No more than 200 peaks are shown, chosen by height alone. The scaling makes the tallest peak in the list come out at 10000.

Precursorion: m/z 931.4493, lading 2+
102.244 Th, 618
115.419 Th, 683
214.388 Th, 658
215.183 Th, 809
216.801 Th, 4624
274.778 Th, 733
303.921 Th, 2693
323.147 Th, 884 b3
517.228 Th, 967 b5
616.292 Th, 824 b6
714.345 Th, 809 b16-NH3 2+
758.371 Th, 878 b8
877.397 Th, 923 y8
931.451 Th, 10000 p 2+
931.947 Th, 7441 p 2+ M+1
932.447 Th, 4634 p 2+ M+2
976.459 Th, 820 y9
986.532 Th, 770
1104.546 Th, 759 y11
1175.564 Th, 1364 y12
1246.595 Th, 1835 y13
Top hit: GHQGHVAAGAVSSTPSNER - probable
Elemental formula: C75H120N28O28 | Monoisotopic mass: 1860.8827 Da | Measured neutral mass: 1860.884 Da

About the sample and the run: Species of origin: Mus musculus. Sample conditions: genotype: wild type; health: healthy. Proteolysis: trypsin. Mass spectrometer: Q Exactive HF-X. Fragmentation method: HCD.